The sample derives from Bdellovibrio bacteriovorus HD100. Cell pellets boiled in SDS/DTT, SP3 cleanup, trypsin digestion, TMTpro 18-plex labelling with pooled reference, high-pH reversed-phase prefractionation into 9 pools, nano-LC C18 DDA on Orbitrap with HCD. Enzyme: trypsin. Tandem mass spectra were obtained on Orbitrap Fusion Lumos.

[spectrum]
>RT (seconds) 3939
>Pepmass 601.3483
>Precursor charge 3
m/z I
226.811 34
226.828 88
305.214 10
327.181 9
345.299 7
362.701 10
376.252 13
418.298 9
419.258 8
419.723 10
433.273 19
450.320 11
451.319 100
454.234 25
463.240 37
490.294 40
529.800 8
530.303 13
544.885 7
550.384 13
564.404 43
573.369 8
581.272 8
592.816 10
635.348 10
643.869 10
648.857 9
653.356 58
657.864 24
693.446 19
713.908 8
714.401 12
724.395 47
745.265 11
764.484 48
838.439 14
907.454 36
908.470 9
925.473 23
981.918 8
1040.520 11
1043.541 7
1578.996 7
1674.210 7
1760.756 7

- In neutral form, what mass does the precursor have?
  Multiplying (m/z − 1.00728) by 3 gives a neutral mass of 1801.023 Da.

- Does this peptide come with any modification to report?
  Yes; a TMTpro tag on the N-terminus and a TMTpro tag on K11.

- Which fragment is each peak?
  451.319 = y1, 564.404 = y2, 693.446 = y3, 764.484 = y4, 376.252 = b1, 490.294 = b2, 653.356 = b3, 724.395 = b4, 838.439 = b5, 925.473 = b6, 635.348 = b3-H2O, 907.454 = b6-H2O, 305.214 = whole tag

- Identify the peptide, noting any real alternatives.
  (tmtpro)-ANYANSIAEIK(tmtpro) (confident, 99%)